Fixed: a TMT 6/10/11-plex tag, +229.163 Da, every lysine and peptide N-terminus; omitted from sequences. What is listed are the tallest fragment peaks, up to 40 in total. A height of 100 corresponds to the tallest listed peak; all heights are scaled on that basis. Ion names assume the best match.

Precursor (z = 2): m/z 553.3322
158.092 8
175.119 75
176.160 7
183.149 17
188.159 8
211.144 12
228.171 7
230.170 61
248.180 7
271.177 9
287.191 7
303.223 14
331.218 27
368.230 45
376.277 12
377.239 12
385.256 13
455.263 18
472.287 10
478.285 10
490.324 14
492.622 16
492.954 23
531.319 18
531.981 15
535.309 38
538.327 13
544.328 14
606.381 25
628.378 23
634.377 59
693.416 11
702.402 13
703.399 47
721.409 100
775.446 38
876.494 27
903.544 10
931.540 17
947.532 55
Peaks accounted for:
158.092,y1-NH3
175.119,y1
183.149,internal PL-CO
211.144,internal PL
230.170,tag ion
271.177,y2-NH3
303.223,a1
331.218,b1
368.230,y3-NH3
385.256,y3
455.263,y4-NH3
472.287,y4
478.285,b2
535.309,b3
544.328,precursor-H2O²⁺
606.381,a4
628.378,y6
634.377,b4
693.416,a5
703.399,b5-H2O
721.409,b5
775.446,y7
903.544,a7
931.540,b7
Peptide call: TFGVSPLR, 0.99
Modified residues: only the fixed ones; Elemental formula: C48[13C]4H85N12[15N]O13; Precursor error: +0.4 ppm; Intensity explained: 73%

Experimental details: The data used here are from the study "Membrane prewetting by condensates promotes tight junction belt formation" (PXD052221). Material from Canis lupus familiaris was analysed. Digestion enzyme: trypsin. Mass spectrometer: Orbitrap Fusion Lumos.